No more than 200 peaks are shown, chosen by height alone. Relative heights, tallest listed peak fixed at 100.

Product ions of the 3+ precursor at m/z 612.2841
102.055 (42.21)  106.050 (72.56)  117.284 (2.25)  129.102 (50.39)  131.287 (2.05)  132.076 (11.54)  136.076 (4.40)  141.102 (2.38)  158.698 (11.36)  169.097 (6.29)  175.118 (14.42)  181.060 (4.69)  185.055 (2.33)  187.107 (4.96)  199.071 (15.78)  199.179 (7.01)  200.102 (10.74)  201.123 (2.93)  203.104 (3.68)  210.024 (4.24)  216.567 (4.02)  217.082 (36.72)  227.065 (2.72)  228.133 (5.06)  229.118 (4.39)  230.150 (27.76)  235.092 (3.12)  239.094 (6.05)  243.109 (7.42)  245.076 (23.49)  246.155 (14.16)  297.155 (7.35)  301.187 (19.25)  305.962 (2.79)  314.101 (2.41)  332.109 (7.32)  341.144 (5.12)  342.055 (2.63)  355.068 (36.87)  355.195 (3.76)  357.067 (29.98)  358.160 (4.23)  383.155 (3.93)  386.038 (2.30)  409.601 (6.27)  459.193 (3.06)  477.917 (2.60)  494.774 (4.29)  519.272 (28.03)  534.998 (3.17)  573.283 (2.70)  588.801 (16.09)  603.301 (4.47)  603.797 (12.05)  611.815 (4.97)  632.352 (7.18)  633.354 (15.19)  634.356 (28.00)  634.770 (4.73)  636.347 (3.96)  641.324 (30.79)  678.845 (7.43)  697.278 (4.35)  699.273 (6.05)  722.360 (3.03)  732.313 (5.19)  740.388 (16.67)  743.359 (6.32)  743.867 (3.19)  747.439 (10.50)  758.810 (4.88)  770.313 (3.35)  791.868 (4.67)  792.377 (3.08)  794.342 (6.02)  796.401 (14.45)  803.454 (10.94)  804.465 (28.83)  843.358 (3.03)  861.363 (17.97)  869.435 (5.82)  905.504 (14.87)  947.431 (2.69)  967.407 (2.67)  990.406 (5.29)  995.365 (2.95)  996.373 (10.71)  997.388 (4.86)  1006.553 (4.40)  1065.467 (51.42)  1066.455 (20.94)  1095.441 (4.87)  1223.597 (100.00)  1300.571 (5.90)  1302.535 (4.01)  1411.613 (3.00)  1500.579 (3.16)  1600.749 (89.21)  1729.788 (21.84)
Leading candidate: TKAPQDVEMKDLEDES
Reliability: 99%
Modifications: none
Elemental formula: C75H123N19O32S
Calculated monoisotopic mass: 1833.8302 Da
Error: +0.1 ppm
Intensity explained: 34%
Residues the ladder does not order: T1-K2, P4-D6, M9-L12
Annotated peaks: 106.050 (y1) | 235.092 (y2) | 1095.441 (y9) | 230.150 (b2) | 301.187 (b3) | 641.324 (b6) | 740.388 (b7) | 869.435 (b8) | 678.845 (b12^2) | 743.359 (b13^2) | 1600.749 (b14) | 1729.788 (b15) | 217.082 (y2-H2O) | 332.109 (y3-H2O) | 794.342 (y14-H2O^2) | 791.868 (b14-H2O^2) | 297.155 (internal APQ) | 341.144 (internal PQD) | 358.160 (internal DLE) | 102.055 (imm E) | 743.867 (b13^2 M+1)

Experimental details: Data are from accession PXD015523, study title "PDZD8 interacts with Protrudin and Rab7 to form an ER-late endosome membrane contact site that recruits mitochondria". The sample was obtained from Homo sapiens. The sample: strain: HCT116; material: cells; treatment: DSP crosslinking; extract: immunoprecipitation, on-bead tryptic digest. The digesting enzyme was trypsin. The data come from Q Exactive Plus. Multiply charged fragments may be listed at their singly charged m/z, since the data were charge-deconvoluted.